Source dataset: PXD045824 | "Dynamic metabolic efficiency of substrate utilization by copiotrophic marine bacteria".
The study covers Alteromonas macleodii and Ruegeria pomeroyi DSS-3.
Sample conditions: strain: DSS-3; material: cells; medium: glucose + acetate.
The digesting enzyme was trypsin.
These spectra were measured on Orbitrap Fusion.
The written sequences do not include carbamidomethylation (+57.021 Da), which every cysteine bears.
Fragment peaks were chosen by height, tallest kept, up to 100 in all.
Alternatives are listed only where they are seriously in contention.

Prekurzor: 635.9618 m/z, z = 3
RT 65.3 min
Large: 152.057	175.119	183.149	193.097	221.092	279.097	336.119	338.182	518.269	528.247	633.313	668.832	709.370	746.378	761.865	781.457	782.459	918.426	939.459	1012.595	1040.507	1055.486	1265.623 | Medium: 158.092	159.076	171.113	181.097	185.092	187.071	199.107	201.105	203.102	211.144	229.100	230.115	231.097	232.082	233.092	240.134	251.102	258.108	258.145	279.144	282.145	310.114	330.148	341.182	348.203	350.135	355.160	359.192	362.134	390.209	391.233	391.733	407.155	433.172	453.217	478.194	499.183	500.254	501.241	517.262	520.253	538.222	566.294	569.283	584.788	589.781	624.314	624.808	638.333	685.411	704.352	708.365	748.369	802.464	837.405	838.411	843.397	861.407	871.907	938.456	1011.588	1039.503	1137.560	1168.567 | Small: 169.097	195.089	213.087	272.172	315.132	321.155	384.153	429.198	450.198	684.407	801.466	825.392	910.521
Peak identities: y(1) at 175.119 | y(3) at 390.209 | y(4) at 518.269 | y(6) at 746.378 | y(7) at 861.407 | y(8) at 918.426 | y(9) at 1055.486 | y(9)++ at 528.247 | y(10) at 1168.567 | y(10)++ at 584.788 | y(11) at 1265.623 | y(11)++ at 633.313 | y(12)++ at 668.832 | y(13)++ at 704.352 | y(14)++ at 761.865 | y(15)++ at 843.397 | y(16)++ at 871.907 | b(2) at 221.092 | b(3) at 384.153 | b(4) at 499.183 | y(1)-NH3 at 158.092 | y(4)-H2O at 500.254 | y(4)-NH3 at 501.241 | y(11)-H2O++ at 624.314 | y(11)-NH3++ at 624.808 | a(2) at 193.097 | DA-CO internal at 159.076 | AP internal at 169.097 | PI-CO internal at 183.149 | DA internal at 187.071 | HG internal at 195.089 | PI internal at 211.144 | AAP internal at 240.134 | YD-CO internal at 251.102 | DAA internal at 258.108 | YD internal at 279.097 | HGD internal at 310.114 | GYD internal at 336.119 | PIH internal at 348.203 | YDA internal at 350.135 | DAAP internal at 355.160 | GYDA internal at 407.155 | PIHGD internal at 520.253
Peptide call: YGYDAAPIHGDLDQSQR
How sure: very high, 99%
Competing matches: n/a
Mods: none
Mass error: -0.9 ppm
Intensity explained: 56%
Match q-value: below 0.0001
Protein's organism: Ruegeria pomeroyi
Observed mass: 1904.864 Da
Order not shown by the fragments: L12-D13, S15-Q16